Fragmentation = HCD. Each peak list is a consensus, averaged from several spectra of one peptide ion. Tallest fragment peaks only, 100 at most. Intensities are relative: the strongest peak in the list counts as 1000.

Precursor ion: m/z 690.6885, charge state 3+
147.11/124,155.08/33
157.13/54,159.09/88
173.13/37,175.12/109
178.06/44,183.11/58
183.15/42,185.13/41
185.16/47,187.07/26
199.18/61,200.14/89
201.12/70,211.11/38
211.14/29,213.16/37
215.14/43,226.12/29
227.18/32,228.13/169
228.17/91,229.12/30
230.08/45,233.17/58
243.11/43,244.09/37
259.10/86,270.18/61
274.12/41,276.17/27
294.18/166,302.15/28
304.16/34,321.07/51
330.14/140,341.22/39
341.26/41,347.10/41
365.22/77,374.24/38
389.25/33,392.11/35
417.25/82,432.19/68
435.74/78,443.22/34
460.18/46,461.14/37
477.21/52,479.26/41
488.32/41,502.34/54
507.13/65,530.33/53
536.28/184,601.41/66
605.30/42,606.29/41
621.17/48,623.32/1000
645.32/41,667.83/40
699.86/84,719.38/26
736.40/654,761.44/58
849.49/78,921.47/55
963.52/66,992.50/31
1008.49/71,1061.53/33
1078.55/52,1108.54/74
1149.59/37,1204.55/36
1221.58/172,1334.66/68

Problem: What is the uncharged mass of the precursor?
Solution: A neutral mass of 2069.044 Da follows from (m/z − 1.00728) × 3.

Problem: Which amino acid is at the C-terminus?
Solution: The residue is lysine (K).

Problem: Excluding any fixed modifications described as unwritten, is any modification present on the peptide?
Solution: Yep: carbamidomethylation on C6 and carbamidomethylation on C7.

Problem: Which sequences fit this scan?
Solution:
- VKLFLC[+57.0215]C[+57.0215]ADNLISGNAFK | 0.99

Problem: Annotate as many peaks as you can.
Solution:
147.11 → y1
173.13 → int(IS-CO)
183.11 → y3++
187.07 → int(AD)
199.18 → int(LI-CO)
200.14 → int(NL-CO)
201.12 → int(IS)
211.14 → b2-NH3
227.18 → int(LI)
228.13 → int(NL)
228.17 → b2
230.08 → int(DN)
243.11 → int(GNA)
259.10 → int(SGN)
274.12 → int(LC[+57.0215])
276.17 → y2-H2O
294.18 → y2
321.07 → int(C[+57.0215]C[+57.0215])
330.14 → int(SGNA)
341.22 → int(NLI)
341.26 → b3
347.10 → int(C[+57.0215]AD)
365.22 → y3
374.24 → int(LFL)
389.25 → int(KLF)
392.11 → int(C[+57.0215]C[+57.0215]A)
461.14 → int(C[+57.0215]ADN)
479.26 → y4
488.32 → b4
502.34 → int(KLFL)
507.13 → int(C[+57.0215]C[+57.0215]AD)
536.28 → y5
601.41 → b5
605.30 → y6-H2O
606.29 → y6-NH3
623.32 → y6
667.83 → b11++
719.38 → y7-NH3
736.40 → y7
761.44 → b6
849.49 → y8
921.47 → b7
963.52 → y9
992.50 → b8
1061.53 → y10-NH3
1078.55 → y10
1149.59 → y11
1204.55 → b10-NH3
1221.58 → b10
1334.66 → b11